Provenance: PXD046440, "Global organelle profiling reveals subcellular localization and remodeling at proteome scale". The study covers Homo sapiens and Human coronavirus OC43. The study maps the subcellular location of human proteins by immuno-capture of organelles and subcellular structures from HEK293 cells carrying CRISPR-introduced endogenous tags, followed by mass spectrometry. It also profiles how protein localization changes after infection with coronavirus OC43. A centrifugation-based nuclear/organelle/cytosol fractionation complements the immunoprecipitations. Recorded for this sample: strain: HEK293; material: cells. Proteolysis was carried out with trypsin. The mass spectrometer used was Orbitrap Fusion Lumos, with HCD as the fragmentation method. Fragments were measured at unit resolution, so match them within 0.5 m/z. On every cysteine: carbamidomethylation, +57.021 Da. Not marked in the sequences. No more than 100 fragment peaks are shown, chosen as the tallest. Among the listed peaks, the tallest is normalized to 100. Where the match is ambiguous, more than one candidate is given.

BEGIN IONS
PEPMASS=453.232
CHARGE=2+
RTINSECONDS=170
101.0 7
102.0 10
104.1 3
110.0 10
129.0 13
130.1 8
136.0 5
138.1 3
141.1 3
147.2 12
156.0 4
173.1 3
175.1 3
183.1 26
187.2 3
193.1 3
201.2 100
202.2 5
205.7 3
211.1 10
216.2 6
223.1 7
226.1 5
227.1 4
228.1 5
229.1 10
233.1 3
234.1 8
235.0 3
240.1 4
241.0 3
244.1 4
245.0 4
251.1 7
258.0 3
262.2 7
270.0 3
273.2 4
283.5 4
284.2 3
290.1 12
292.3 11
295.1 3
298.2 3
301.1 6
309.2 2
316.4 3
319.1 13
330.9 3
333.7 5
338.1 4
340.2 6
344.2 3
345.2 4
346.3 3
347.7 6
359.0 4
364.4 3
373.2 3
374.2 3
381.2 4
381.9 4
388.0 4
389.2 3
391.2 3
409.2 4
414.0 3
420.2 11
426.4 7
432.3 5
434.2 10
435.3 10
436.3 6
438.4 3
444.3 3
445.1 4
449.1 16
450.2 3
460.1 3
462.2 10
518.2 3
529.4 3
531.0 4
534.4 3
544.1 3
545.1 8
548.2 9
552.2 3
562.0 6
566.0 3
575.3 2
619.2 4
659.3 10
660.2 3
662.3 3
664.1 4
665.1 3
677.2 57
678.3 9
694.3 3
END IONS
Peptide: EVEVSQSK [0.99]
Molecular formula: C37H64N10O16
Bond coverage: 6 of 7
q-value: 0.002
Protein's organism: Homo sapiens
Neutral mass: 904.449 Da
Annotated peaks: 102.0 (a1), 129.0 (y1-H2O), 147.2 (y1), 201.2 (a2), 211.1 (b2-H2O), 229.1 (b2), 234.1 (y2), 340.2 (b3-H2O), 449.1 (y4), 450.2 (y4 isotope), 544.1 (b5), 548.2 (y5), 659.3 (y6-H2O), 660.2 (y6-H2O isotope), 677.2 (y6), 678.3 (y6 isotope)